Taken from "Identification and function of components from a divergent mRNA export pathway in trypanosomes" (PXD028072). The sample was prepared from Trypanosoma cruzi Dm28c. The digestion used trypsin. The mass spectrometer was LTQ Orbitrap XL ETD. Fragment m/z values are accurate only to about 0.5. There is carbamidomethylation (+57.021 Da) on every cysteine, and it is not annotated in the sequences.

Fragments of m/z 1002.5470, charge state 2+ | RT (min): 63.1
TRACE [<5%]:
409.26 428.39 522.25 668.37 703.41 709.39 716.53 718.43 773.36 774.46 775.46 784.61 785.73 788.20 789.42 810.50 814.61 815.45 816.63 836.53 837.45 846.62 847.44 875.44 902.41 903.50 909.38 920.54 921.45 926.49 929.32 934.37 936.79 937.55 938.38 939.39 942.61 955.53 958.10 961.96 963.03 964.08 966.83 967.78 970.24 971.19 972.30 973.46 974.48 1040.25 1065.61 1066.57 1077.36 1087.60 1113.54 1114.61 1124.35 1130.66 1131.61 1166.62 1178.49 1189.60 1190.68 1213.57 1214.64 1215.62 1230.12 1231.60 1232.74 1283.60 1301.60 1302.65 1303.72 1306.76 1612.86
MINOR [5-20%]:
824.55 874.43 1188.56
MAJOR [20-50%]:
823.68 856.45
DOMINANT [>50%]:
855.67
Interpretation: FFPPTIITNVTPTM[+15.9949]PIAK (confidence 99%)
Modified residues: oxidation on M14 | Intensity explained: 47% | Species: Trypanosoma cruzi | Precursor neutral mass: 2003.079 Da
Identified fragments:
855.67: y16 2+
874.43: y8
1188.56: y11
773.36: y7
774.46: y7 isotope
1301.60: y12
1231.60: b11
875.44: y8 isotope
1189.60: y11 isotope
973.46: y9
1232.74: b11 isotope
974.48: y9 isotope